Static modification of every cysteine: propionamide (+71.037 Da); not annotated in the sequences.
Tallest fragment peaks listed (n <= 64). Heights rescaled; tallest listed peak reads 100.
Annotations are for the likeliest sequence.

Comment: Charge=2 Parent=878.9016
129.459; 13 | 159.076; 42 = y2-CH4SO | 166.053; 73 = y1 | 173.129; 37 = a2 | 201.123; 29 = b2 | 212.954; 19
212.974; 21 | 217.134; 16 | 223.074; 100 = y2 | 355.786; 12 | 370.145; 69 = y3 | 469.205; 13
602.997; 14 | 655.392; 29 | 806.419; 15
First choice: TVEPFPEGTQMAVFGM(+15.99), 90%
Modified residues: oxidation on M16; Chemical formula: C78H117N17O25S2; Calculated monoisotopic mass: 1755.7848 Da; Bond coverage: 4 of 15; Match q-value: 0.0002; From protein: Mitochondrial peptide methionine sulfoxide reductase (MSRA, P54149); Protein positions: 55-70; Species: Bos taurus; Precursor neutral mass: 1755.789 Da; Peptide ends: one end was not made by the enzyme; Order not shown by the fragments: T1-V2, E3-V13

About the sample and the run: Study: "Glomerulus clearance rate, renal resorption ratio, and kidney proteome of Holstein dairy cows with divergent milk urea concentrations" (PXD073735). organism=Bos taurus. Recorded for this sample: strain: German Holstein; material: kidney cortex and medulla; medium: total mixed ration, 15% crude protein. Digestion of the proteins employed trypsin. Note that the instrument was Q Exactive HF.